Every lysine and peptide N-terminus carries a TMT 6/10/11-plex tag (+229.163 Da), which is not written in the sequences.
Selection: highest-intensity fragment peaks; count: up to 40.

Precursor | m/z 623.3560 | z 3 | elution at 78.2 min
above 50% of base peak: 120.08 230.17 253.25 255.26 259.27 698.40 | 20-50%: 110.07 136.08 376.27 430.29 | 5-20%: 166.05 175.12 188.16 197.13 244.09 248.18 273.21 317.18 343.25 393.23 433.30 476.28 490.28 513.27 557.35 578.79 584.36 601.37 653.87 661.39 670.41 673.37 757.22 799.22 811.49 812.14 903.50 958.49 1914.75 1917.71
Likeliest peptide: LSPGNLVAELNEIGGR
Estimated confidence: high, 90%
Mods: only the fixed ones | Elemental formula: C78[13C]4H139N22[15N]O26 | Error: +5.1 ppm | Intensity explained: 29% | Cleavages seen: 7 of 15 | Protein: argininosuccinate synthase (KIW84_054050, A0A9D4WWL8) | Position in protein: 316-331 | Measured neutral mass: 1867.046 Da | Residues the ladder does not order: P3-G4, A8-G15
Fragment annotation: y1 = 175.12, intact tag = 230.17, b1 = 343.25, b2 = 430.29, y5-H2O = 513.27, b4 = 584.36, a5 = 670.41, b5 = 698.40, b6 = 811.49, y9 = 958.49

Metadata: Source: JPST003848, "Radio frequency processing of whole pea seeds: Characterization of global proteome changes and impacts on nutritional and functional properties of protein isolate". Sample origin: Lathyrus oleraceus subsp. oleraceus. Recorded for this sample: material: seed protein isolate. The protein sample was treated with trypsin for digestion. Acquisition instrument: Q Exactive.